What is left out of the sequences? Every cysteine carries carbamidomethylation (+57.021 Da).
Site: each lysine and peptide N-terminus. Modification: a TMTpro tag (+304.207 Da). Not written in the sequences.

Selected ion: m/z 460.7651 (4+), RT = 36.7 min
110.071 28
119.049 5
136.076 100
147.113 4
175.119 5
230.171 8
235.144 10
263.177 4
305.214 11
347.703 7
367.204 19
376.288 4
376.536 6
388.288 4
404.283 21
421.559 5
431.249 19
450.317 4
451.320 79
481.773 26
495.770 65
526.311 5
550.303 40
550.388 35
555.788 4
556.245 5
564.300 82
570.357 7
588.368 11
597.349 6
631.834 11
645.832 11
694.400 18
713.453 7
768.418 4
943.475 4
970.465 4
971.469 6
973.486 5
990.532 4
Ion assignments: {"y(1) +K": 451.320, "y(2) +V": 550.388, "y(3) +Y": 713.453, "b(1) +V": 404.283, "b(4)++ +WRD": 431.249, "b(5) +E": 990.532, "b(5)++": 495.770, "b(6)++ +H": 564.300, "b(6)+++": 376.536, "b(7)++ +Y": 645.832, "b(6)-NH3++": 555.788, "a(1)": 376.288, "Imm-H": 110.071, "Imm-Y": 136.076, "tag ion": 305.214}
Candidates, best first:
1) VWRDEHYVK: high, 99%
Modifications: only the fixed ones; Formula: C73[13C]14H132N18[15N]4O21; Theoretical neutral mass: 1839.0288 Da; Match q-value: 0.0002; From protein: Transferrin receptor protein 1 (Tfrc, Q62351); Position in protein: 183-191; Precursor neutral mass: 1839.031 Da; Order taken from the database: W2-D4

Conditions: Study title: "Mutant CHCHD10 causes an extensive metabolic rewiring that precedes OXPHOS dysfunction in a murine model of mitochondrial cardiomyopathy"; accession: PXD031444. Organism(s): Mus musculus. Sample conditions: material: heart. Digestion protease: trypsin. Fragmentation: HCD; instrument: Orbitrap Fusion Lumos.